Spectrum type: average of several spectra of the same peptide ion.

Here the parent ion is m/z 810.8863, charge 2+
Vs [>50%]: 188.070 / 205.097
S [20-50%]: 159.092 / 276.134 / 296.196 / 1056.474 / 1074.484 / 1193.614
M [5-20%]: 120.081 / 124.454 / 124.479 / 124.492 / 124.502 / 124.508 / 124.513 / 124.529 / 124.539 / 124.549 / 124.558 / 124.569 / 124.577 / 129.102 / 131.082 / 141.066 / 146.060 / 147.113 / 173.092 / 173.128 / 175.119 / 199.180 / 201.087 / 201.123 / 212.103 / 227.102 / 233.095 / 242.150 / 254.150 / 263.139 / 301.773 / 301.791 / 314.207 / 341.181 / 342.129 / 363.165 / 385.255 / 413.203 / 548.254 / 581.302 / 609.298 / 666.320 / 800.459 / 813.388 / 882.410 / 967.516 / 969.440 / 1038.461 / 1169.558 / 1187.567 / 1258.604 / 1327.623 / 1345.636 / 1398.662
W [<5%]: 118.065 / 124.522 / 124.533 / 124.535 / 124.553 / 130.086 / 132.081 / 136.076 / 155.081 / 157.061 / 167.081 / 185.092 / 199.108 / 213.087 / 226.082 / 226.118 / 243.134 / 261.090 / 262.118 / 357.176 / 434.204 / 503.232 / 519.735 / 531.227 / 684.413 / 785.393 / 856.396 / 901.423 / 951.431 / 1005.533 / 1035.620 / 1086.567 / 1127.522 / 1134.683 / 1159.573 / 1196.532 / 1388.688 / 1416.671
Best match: AESALHGFSSSIASAW
Probability correct: 99%
Modified residues: none
Calculated monoisotopic mass: 1619.7580 Da
Cleavages seen: 9 of 15
Assignments:
| m/z | ion |
|---|---|
| 120.081 | immonium F |
| 159.092 | immonium W |
| 173.092 | a2 |
| 201.087 | b2 |
| 205.097 | y1 |
| 276.134 | y2 |
| 363.165 | y3 |
| 434.204 | y4 |
| 581.302 | a6 |
| 609.298 | b6 |
| 666.320 | b7 |
| 785.393 | a8 |
| 813.388 | b8 |
| 882.410 | b9-H2O |
| 969.440 | b10-H2O |
| 1056.474 | b11-H2O |
| 1074.484 | b11 |
| 1159.573 | a12 |
| 1169.558 | b12-H2O |
| 1187.567 | b12 |
| 1258.604 | b13 |
| 1327.623 | b14-H2O |
| 1345.636 | b14 |
| 1388.688 | a15 |
| 1398.662 | b15-H2O |
| 1416.671 | b15 |

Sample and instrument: The biological source of the sample is Escherichia coli. Peptides were fragmented with HCD.